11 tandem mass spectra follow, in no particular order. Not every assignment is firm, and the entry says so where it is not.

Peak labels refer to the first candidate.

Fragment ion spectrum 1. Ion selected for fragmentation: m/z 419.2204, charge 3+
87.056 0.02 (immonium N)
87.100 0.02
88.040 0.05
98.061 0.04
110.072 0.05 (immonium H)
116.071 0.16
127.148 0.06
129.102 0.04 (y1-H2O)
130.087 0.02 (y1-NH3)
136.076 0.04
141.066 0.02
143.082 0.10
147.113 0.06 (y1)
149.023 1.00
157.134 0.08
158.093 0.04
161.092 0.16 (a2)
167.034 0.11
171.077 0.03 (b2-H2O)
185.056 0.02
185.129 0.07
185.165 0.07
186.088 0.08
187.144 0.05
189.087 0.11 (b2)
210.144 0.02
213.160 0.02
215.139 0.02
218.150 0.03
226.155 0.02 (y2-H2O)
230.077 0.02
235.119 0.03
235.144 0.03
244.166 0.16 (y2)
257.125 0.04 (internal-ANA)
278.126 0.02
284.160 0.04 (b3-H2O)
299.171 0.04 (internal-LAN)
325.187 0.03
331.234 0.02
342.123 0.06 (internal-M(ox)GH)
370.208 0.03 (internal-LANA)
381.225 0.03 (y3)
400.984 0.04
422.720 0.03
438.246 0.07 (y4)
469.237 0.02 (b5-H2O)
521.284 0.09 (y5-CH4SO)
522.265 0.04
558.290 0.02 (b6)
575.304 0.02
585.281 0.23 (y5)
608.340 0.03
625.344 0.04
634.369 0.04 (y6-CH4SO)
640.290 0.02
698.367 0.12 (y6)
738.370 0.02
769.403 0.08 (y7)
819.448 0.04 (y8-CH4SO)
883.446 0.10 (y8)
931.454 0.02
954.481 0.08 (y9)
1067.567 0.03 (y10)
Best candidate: STLANAIM(ox)GHPK (high)
Formula: C53H90N16O17S; Error: +0.2 ppm; Species: Nitrososphaera viennensis

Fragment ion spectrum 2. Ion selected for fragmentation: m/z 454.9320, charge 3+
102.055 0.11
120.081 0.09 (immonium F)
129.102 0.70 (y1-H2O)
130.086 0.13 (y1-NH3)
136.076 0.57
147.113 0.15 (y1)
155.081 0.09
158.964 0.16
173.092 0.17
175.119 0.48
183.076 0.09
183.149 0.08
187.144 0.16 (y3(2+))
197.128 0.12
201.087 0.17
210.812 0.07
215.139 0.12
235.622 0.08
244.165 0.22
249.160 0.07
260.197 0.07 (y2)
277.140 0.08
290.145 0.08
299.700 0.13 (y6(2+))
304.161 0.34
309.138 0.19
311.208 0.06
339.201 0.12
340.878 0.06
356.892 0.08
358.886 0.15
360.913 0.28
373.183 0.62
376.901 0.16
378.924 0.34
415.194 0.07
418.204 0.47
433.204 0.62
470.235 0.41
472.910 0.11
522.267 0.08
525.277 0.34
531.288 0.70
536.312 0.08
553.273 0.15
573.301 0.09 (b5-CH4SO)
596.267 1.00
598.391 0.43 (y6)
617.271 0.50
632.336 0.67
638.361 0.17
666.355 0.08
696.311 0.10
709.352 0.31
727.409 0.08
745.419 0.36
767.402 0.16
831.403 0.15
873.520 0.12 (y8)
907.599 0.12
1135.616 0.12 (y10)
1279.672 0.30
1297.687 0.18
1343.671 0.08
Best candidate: KVFDM(ox)KPAGIIK (fairly high)
Formula: C63H107N15O16S; Error: +0.1 ppm; Species: Nitrososphaera viennensis

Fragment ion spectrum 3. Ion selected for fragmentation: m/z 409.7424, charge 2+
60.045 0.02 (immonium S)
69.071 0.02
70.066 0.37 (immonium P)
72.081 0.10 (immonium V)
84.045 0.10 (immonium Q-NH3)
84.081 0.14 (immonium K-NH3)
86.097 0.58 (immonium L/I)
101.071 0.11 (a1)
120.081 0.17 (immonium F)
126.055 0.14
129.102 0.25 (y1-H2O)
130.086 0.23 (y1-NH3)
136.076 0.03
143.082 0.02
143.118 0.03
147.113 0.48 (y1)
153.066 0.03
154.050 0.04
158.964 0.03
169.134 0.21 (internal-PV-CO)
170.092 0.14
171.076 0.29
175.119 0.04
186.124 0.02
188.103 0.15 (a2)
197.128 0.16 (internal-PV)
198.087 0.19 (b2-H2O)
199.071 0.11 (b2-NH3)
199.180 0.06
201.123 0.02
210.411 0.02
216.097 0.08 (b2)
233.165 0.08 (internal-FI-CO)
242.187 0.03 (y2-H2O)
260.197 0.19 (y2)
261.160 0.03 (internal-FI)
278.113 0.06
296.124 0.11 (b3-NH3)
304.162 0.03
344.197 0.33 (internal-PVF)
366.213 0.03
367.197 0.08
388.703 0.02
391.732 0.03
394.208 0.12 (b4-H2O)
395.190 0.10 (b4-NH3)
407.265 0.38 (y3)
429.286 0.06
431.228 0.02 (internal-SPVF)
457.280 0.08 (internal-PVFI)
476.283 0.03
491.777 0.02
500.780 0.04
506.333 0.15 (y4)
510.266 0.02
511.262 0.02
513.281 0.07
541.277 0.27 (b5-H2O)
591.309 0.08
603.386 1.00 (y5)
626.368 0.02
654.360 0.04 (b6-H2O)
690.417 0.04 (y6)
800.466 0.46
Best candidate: QSPVFIK (high)
Formula: C39H63N9O10; Error: +0.6 ppm; Species: Nitrososphaera viennensis

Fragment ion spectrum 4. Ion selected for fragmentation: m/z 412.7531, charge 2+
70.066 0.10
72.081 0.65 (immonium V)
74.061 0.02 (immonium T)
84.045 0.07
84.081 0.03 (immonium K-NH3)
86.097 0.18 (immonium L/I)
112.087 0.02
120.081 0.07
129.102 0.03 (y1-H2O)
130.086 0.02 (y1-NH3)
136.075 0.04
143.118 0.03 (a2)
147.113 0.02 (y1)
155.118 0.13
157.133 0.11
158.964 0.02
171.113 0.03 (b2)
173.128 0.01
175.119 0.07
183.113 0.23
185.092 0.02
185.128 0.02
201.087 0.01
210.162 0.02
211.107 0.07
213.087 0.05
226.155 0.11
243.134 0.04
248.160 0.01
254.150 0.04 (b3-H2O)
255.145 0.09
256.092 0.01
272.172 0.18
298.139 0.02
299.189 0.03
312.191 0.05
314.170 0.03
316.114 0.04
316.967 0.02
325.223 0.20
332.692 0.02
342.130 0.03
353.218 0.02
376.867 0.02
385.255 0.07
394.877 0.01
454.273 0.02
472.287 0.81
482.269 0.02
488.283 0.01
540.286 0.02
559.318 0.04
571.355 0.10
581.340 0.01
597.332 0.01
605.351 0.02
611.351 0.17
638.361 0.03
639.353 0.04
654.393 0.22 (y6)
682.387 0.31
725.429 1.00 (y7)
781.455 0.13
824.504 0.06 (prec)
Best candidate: VATIHGVK (medium)

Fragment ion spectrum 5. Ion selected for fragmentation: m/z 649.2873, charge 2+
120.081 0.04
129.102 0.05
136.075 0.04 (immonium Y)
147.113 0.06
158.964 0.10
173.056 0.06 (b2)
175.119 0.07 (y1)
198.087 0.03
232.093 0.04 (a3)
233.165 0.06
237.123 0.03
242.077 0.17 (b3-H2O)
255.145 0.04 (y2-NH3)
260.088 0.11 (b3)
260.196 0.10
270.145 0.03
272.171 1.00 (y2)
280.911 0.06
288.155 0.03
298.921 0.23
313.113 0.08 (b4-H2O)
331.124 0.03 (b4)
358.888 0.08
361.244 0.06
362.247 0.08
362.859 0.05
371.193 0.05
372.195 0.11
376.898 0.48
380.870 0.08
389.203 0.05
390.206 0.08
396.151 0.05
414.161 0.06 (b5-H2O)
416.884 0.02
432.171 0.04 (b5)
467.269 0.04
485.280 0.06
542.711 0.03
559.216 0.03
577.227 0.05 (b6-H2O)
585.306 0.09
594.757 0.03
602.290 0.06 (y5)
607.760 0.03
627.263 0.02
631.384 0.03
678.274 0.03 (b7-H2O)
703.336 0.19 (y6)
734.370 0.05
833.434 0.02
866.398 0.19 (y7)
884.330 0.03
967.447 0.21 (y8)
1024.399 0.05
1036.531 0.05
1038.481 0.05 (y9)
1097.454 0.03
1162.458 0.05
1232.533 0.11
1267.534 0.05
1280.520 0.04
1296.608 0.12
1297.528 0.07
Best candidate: DGSATYTNTDPR (high)
Formula: C52H80N16O23; Error: +1.4 ppm; Species: Nitrososphaera viennensis

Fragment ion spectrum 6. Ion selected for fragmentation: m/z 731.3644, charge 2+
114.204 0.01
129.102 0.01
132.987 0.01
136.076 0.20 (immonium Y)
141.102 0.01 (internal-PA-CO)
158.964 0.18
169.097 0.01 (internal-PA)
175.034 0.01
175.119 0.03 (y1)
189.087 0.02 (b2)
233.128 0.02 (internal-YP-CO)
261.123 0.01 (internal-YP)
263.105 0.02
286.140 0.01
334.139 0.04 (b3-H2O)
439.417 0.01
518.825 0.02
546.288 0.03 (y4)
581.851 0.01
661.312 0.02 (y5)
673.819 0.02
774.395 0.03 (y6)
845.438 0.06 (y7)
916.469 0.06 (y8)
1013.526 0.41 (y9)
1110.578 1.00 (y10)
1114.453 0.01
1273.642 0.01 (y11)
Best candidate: STYPPAALDELER (high)
Formula: C64H100N16O23; Error: -0.3 ppm; Species: Nitrososphaera viennensis

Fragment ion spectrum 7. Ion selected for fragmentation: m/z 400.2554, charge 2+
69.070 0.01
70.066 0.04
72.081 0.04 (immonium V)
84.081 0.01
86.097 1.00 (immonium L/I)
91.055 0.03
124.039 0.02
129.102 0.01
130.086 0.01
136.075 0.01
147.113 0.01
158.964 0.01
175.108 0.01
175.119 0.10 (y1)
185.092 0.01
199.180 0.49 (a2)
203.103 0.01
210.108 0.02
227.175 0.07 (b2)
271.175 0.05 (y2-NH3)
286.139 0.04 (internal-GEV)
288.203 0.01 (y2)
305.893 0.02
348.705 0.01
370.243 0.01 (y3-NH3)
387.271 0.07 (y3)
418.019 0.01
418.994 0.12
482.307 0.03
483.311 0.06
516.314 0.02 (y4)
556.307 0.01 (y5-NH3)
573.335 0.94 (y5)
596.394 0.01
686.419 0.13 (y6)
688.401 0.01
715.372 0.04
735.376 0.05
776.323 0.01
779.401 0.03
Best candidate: LIGEVIR (high)
Formula: C36H66N10O10; Error: -0.1 ppm; Species: Nitrososphaera viennensis

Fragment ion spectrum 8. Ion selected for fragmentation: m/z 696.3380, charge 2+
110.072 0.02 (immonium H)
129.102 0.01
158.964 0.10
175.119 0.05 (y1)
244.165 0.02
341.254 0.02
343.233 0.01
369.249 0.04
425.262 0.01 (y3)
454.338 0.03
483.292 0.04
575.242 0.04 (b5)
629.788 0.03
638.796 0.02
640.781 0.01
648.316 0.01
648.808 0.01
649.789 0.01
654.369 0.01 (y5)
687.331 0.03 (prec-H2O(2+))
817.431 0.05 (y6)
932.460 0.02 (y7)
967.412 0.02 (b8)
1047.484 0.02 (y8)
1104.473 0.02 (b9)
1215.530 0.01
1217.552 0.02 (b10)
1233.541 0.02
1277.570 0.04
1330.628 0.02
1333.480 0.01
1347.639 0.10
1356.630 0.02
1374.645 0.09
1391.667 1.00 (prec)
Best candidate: TSRDDYTQHLR (high)
Formula: C57H90N20O21; Error: +1.8 ppm; Species: Nitrososphaera viennensis

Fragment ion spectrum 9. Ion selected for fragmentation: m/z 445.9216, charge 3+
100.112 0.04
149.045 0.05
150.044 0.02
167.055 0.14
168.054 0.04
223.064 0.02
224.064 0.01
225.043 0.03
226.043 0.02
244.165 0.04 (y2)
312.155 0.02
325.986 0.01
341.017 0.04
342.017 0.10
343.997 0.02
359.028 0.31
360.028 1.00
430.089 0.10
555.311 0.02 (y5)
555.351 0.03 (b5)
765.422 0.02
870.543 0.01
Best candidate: KVVDLPEPVDPK (fairly high)
Formula: C61H102N14O19; Error: -1.2 ppm; Species: Nitrososphaera viennensis

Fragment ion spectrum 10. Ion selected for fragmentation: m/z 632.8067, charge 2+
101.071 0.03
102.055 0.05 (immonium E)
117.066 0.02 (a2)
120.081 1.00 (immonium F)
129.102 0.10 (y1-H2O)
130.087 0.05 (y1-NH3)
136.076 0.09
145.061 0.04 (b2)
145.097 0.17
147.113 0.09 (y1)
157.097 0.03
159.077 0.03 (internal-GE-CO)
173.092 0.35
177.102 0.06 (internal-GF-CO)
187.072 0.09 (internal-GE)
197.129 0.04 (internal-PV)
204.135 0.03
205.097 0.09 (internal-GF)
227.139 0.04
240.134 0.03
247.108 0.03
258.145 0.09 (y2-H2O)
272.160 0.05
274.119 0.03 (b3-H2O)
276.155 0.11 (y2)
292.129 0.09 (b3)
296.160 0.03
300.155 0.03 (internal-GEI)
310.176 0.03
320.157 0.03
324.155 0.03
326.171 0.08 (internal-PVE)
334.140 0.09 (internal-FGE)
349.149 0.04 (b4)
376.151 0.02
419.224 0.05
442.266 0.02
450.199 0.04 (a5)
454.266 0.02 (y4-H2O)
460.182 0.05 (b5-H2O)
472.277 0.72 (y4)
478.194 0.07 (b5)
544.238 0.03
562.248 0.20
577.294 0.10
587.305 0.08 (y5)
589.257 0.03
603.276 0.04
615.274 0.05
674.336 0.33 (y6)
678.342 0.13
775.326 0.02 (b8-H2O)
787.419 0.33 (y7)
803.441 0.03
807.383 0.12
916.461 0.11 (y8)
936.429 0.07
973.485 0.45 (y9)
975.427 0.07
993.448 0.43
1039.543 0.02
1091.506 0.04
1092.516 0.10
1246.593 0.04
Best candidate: SGFGEISDPVEK (high)
Formula: C55H85N13O21; Error: +0.4 ppm; Species: Nitrososphaera viennensis

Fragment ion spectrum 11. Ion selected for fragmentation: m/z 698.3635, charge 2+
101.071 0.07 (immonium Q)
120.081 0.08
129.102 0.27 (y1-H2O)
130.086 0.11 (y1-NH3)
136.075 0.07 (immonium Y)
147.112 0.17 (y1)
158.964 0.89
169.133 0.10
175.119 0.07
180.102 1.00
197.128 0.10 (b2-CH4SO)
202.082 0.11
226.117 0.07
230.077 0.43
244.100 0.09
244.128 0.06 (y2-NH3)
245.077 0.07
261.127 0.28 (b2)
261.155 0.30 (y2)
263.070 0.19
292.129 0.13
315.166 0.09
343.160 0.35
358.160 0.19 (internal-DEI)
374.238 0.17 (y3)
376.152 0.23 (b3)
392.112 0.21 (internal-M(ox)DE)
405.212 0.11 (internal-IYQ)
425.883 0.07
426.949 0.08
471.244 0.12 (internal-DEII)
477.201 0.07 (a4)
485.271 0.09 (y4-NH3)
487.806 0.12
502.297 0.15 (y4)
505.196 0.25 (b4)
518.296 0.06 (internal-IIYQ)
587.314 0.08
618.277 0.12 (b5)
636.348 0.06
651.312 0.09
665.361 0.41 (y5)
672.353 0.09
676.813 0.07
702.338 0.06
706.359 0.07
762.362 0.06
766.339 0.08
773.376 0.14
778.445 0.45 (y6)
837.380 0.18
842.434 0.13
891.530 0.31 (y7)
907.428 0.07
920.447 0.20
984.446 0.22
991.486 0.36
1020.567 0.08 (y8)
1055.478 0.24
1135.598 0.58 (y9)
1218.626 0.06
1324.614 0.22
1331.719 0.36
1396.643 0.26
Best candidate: IM(ox)DEIIYQINK (high)
Formula: C62H102N14O20S; Error: +0.6 ppm; Species: Nitrososphaera viennensis

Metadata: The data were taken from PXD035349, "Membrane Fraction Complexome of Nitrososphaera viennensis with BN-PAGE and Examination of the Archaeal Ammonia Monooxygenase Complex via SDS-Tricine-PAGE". Taxonomy: Nitrososphaera viennensis EN76. Digestion enzyme: trypsin. The data come from Q Exactive HF. Processing: isotope clusters collapsed and converted to charge 1; other peaks left as measured.